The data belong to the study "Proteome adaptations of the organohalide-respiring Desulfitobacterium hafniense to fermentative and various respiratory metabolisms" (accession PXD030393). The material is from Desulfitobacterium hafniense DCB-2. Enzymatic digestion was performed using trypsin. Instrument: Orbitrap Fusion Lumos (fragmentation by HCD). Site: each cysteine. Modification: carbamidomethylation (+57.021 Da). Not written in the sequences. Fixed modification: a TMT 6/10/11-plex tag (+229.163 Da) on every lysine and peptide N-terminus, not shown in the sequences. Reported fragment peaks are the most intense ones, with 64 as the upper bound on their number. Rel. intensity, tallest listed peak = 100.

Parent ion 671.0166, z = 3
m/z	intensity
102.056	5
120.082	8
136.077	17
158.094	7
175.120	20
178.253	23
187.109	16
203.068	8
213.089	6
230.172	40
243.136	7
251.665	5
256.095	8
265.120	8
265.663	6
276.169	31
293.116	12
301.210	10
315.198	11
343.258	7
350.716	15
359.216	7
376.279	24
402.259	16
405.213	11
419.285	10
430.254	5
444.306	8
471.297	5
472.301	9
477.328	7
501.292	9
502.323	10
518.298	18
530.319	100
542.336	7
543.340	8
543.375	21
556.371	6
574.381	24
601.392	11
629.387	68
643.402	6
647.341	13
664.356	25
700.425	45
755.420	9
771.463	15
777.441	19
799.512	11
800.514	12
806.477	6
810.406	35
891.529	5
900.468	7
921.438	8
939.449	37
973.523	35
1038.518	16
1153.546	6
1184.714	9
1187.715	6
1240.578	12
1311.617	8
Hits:
* ATQVAASDVEYEIETR (0.99)
PTMs: only the fixed ones
Formula: C83[13C]4H140N21[15N]O32
Mass error: +8.5 ppm
Protein match: Swt1-like HEPN domain-containing protein (Dhaf_0639, B8FV58)
Measured neutral mass: 2010.028 Da
Ion assignments: 102.056 is E immonium, 136.077 is Y immonium, 158.094 is y1-NH3, 175.120 is y1, 203.068 is int SD, 230.172 is whole tag, 243.136 is int EI, 265.120 is int EY-CO, 276.169 is y2, 293.116 is int EY, 301.210 is b1, 402.259 is b2, 405.213 is y3, 502.323 is a3, 518.298 is y4, 530.319 is b3, 601.392 is a4, 629.387 is b4, 647.341 is y5, 700.425 is b5, 771.463 is b6, 810.406 is y6, 921.438 is y7-H2O, 939.449 is y7, 973.523 is b8, 1038.518 is y8, 1153.546 is y9, 1240.578 is y10, 1311.617 is y11